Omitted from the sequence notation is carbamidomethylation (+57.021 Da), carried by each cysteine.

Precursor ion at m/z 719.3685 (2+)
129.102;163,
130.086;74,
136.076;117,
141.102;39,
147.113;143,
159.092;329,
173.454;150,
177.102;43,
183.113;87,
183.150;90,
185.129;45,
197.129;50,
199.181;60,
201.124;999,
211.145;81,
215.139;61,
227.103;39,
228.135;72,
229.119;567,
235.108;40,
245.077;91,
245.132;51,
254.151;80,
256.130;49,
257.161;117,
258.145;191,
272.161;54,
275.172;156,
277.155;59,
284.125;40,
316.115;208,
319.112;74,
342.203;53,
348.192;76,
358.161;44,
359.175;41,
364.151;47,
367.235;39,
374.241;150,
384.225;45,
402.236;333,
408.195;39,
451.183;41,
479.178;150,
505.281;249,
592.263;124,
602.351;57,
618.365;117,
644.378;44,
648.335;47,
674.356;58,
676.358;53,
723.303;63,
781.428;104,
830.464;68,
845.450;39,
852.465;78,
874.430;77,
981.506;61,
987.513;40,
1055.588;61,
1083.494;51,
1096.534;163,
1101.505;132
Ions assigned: 129.10 is y1-H2O, 130.09 is y1-NH3, 136.08 is immonium Y, 147.11 is y1, 201.12 is a2, 228.14 is VQ internal, 229.12 is b2, 235.11 is AY internal, 245.08 is DE internal, 245.13 is IM internal, 257.16 is y2-H2O, 258.15 is y2-NH3, 275.17 is y2, 277.16 is YI internal, 316.12 is DEA internal, 342.20 is b3, 348.19 is AYI internal, 358.16 is IDE internal, 359.18 is MVQ internal, 364.15 is EAY internal, 374.24 is y3, 408.20 is YIM internal, 479.18 is DEAY internal, 505.28 is y4, 618.37 is y5, 781.43 is y6, 852.47 is y7, 981.51 is y8, 1096.53 is y9
Peptide: DLIDEAYIMVQK (prob. 99%)
Chemical formula: C64H104N14O21S
Error: +0.2 ppm
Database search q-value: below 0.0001
Source protein: Ribosomal RNA small subunit methyltransferase A (rsmA, Q8R6B1)
Protein's organism: Fusobacterium nucleatum

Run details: This one is from Fusobacterium nucleatum subsp. nucleatum ATCC 23726. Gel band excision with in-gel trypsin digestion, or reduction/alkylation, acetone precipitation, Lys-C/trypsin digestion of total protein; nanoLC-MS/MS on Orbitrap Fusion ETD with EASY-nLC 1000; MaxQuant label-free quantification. Conditions of this sample: strain: ATCC 23726; material: cells; genome: NZ_CP028109.1. Proteins were proteolysed with trypsin. Precursors were fragmented using HCD; instrument: Orbitrap Fusion.